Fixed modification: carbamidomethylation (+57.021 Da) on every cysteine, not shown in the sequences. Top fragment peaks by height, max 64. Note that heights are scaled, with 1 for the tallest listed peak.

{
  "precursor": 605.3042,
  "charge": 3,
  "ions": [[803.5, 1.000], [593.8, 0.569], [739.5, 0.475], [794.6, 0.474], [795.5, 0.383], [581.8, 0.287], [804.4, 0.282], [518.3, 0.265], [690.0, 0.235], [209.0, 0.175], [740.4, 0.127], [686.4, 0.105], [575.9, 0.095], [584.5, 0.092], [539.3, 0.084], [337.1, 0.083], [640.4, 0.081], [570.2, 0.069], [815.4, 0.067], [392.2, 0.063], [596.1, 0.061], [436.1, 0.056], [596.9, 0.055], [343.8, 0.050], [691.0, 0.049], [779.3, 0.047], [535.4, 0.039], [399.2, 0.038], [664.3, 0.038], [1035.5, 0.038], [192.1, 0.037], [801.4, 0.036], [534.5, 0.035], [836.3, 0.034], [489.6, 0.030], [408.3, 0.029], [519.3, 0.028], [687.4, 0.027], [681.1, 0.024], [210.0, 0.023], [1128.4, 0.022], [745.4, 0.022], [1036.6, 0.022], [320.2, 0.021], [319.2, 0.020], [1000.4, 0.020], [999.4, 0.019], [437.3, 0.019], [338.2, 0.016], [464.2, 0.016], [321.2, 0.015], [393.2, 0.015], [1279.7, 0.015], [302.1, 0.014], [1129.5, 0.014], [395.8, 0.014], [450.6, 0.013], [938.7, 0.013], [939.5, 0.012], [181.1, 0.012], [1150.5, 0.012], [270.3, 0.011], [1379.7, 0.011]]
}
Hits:
- AHQVVEDGYEFFAK(+8.01)R(+10.01): very strong, 99%
Monoisotopic mass: 1812.8914 Da
Cleavages seen: 12 of 14
Precursor neutral mass: 1812.891 Da
Fragment assignments: {"y13²⁺": 803.5, "y12²⁺": 739.5, "y13-H2O²⁺": 794.6, "y14³⁺": 581.8, "y8²⁺ or b5-NH3": 518.3, "y11²⁺": 690.0, "b2": 209.0, "y5": 686.4, "y9²⁺": 575.9, "y4": 539.3, "b3": 337.1, "y10²⁺": 640.4, "y6": 815.4, "y3": 392.2, "b4": 436.1, "y5²⁺": 343.8, "b7": 779.3, "b5": 535.4, "b6": 664.3, "y8": 1035.5, "b8": 836.3, "y7²⁺": 489.6, "y5+i": 687.4, "b10": 1128.4, "y8+i": 1036.6, "b3-NH3": 320.2, "b3-H2O": 319.2, "b9": 999.4, "b4+i": 437.3, "y3+i": 393.2, "b10+i": 1129.5, "y9": 1150.5}

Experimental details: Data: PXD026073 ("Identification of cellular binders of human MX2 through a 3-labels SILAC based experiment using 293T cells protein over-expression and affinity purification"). The biological source of the sample is Homo sapiens. The digest was prepared with trypsin. The data come from LTQ Orbitrap Velos. MS2 resolution: low (0.5 m/z tolerance).